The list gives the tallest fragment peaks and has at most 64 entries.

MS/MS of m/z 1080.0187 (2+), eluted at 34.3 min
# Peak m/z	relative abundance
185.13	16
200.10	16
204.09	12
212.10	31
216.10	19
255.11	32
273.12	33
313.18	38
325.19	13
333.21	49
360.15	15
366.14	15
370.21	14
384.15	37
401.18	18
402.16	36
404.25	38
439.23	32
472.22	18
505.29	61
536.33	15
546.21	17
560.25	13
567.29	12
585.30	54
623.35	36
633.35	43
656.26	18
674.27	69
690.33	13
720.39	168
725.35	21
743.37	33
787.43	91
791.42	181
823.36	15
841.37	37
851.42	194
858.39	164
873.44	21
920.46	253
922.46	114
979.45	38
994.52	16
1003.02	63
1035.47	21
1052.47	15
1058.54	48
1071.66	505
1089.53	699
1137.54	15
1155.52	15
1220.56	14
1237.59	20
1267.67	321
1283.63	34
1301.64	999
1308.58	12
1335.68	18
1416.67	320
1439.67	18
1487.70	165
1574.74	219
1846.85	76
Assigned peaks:
333.21 → y3
404.25 → y4
505.29 → y5
633.35 → y6
720.39 → y7
791.42 → y8
922.46 → y9
1301.64 → y13
1416.67 → y14
1487.70 → y15
1574.74 → y16
1846.85 → y19
185.13 → b2
313.18 → b3
370.21 → b4
585.30 → b6
743.37 → b8
858.39 → b9
1283.63 → y13-H2O
979.45 → y20-NH3++
439.23 → b5-H2O
567.29 → b6-H2O
725.35 → b8-H2O
841.37 → b9-NH3
200.10 → internal-AQ
212.10 → internal-PN
216.10 → internal-SQ
255.11 → internal-QGS-H2O
273.12 → internal-QGS
360.15 → internal-GSQS
401.18 → internal-QGSQ
402.16 → internal-QSAD
Call: IAQGSQSADPNPAMASQTASVK - 0.99
Chemical formula: C88H147N27O34S
Calculated monoisotopic mass: 2158.0324 Da
Backbone bonds with an ion: 14 of 21
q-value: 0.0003
Precursor neutral mass: 2158.023 Da
Order taken from the database: I1-A2, S5-Q6, P10-A13, S20-K22

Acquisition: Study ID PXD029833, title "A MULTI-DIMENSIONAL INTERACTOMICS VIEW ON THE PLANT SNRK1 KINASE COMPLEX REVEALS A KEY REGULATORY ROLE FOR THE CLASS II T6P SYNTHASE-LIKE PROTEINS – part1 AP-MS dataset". The sample was taken from Arabidopsis thaliana. The study maps the protein interaction landscape of the plant SnRK1 kinase complex in Arabidopsis. This part holds affinity purification–mass spectrometry runs of GSrhino-tagged SnRK1 subunits and interactors, expressed in cell cultures or seedlings, with some experiments using DSP cross-linking or digitonin. The proteins had been digested by trypsin.